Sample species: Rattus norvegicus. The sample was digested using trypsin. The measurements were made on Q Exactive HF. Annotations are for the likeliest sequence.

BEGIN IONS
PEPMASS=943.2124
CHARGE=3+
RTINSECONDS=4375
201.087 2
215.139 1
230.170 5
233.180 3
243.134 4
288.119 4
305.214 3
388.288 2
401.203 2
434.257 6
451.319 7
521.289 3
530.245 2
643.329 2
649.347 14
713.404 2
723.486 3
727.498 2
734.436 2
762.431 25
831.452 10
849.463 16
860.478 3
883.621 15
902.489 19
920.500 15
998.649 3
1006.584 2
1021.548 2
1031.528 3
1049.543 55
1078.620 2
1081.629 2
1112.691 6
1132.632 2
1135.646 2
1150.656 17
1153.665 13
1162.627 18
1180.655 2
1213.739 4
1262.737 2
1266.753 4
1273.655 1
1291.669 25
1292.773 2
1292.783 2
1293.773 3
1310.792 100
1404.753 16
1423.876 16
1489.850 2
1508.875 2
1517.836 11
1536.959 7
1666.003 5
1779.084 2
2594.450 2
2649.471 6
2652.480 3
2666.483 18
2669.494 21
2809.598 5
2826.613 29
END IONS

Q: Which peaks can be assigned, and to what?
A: y1 = 451.319; y2 = 883.621; y3 = 998.649; y4 = 1112.691; y5 = 1213.739; y6 = 1310.792; y7 = 1423.876; y8 = 1536.959; y9 = 1666.003; y10 = 1779.084; b1 = 434.257; b2 = 521.289; b3 = 649.347; b4 = 762.431; b5 = 849.463; b6 = 920.500; b7 = 1049.543; b8 = 1162.627; b9 = 1291.669; b10 = 1404.753; b11 = 1517.836; y6-H2O = 1292.783; y6-NH3 = 1293.773; y14-NH3++ = 1081.629; b5-H2O = 831.452; b6-H2O = 902.489; b7-H2O = 1031.528; b9-H2O = 1273.655; b16-NH3++ = 1180.655; a4 = 734.436; a7 = 1021.548; a11 = 1489.850; internal-AE = 201.087; internal-EI-CO = 215.139; internal-EI = 243.134; internal-SAE = 288.119; internal-ISAE = 401.203; internal-PTNDK(tmtpro) = 860.478; tag ion = 305.214

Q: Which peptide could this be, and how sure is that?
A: {"(tmtpro)-ESQISAEIELLPTNDK(tmtpro)K(tmtpro)": "99%"}

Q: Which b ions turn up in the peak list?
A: b1, b2, b3, b4, b5, b6, b7, b8, b9, b10 and b11.

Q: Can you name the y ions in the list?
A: y1, y2, y3, y4, y5, y6, y7, y8, y9 and y10.